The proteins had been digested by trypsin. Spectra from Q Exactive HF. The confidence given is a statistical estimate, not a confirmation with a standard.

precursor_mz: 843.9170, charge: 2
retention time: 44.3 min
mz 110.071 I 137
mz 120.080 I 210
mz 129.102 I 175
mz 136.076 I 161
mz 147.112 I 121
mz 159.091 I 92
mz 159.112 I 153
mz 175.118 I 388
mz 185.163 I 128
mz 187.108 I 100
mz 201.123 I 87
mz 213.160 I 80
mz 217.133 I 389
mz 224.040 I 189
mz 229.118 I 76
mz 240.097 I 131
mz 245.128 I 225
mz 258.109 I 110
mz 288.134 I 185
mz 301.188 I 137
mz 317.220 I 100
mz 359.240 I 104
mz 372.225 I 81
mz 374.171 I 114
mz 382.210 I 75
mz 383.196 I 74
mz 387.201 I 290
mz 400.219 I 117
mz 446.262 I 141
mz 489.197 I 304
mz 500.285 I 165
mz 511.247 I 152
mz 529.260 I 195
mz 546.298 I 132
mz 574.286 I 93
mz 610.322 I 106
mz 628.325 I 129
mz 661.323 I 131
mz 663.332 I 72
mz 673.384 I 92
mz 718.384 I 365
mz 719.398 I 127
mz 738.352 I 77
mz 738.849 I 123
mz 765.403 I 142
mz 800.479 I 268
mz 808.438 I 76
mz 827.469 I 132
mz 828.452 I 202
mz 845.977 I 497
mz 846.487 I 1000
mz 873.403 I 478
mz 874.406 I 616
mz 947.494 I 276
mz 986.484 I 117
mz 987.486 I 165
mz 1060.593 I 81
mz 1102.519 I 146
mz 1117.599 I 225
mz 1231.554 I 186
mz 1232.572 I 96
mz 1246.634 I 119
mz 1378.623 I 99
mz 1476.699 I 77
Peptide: LVPFEDLPDDQVGSR (90%)
PTMs: none
Calculated monoisotopic mass: 1685.8261 Da
Precursor error: -3.9 ppm
Explained intensity: 14%
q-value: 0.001
Observed mass: 1685.819 Da
Order not shown by the fragments: L1-V2, P3-D6, P8-D9, Q11-S14
Ions assigned:
- 873.403: y8
- 175.118: y1
- 120.080: F immonium
- 546.298: y5
- 661.323: y6
- 185.163: a2
- 986.484: y9
- 213.160: b2